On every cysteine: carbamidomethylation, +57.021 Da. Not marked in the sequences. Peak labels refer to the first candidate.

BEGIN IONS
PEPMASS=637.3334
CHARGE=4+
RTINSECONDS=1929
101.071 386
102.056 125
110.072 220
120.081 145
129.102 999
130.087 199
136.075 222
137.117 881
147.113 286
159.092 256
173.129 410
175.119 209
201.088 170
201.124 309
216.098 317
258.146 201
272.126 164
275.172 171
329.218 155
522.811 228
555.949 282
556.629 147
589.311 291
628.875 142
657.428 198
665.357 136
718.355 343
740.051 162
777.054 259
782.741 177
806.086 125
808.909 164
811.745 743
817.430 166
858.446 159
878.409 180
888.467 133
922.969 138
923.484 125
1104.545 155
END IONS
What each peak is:
147.113 → y1
275.172 → y2
589.311 → y4
718.355 → y5
817.430 → y6
888.467 → y7
1104.545 → y9
922.969 → y15++
740.051 → y18+++
782.741 → y19+++
811.745 → y20+++
201.124 → b2
129.102 → y1-H2O
130.087 → y1-NH3
258.146 → y2-NH3
173.129 → a2
201.088 → internal EA
216.098 → internal SQ
101.071 → Q immonium
102.056 → E immonium
159.092 → W immonium
Candidate: ISQLEMARQKKESEAVEWQQK (confidence 99%)
Modifications: none
Elemental formula: C109H180N32O36S
Calculated monoisotopic mass: 2545.2959 Da
Matched intensity: 60%
Measured neutral mass: 2545.304 Da
Residues the ladder does not order: L4-M6, A7-E12, S13-E14, W18-Q19

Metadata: Sample source (organism): Homo sapiens. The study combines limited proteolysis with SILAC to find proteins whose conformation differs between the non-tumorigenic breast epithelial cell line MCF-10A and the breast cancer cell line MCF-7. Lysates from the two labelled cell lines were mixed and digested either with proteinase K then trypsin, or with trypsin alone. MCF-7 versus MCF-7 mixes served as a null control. Sample conditions: material: cell lysate; method: SILAC, Q Exactive; silac pair: MCF-10A vs MCF-7. Enzyme: trypsin. Peptide fragmentation: HCD.